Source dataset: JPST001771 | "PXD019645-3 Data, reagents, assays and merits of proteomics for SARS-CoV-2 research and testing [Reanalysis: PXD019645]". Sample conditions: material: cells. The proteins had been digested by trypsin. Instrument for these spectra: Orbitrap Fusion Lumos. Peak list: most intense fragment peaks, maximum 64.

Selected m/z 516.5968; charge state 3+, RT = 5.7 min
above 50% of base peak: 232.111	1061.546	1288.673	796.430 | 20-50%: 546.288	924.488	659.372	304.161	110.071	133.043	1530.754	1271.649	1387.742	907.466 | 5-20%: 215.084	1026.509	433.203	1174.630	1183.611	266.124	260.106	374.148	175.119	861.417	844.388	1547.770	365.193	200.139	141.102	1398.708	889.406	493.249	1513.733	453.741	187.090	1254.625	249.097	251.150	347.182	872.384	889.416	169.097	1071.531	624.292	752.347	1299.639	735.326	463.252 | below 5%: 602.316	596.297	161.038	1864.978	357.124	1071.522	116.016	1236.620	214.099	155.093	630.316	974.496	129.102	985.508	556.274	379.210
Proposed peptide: C(+57.02)VNIHQHLLEER - 99%
Elemental formula: C65H106N22O20S
Matched intensity: 78%
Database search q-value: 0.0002
Stretches of unproven order: none
Fragment assignments: {"110.07": "imm. H", "133.04": "a1", "175.12": "y1", "232.11": "a2", "251.15": "int. IH", "260.11": "b2", "266.12": "int. HQ", "304.16": "y2", "357.12": "b3-NH3", "365.19": "int. NIH", "374.15": "b3", "379.21": "int. IHQ", "433.20": "y3", "453.74": "y7-H2O 2+", "463.25": "y11 3+", "493.25": "int. NIHQ", "546.29": "y4", "596.30": "a5", "624.29": "b5", "659.37": "y5", "735.33": "b6-NH3", "752.35": "b6", "796.43": "y6", "861.42": "a7", "872.38": "b7-NH3", "889.41": "b7", "907.47": "y7-NH3", "924.49": "y7", "1061.55": "y8", "1174.63": "y9", "1271.65": "y10-NH3", "1288.67": "y10", "1387.74": "y11", "1547.77": "prec"}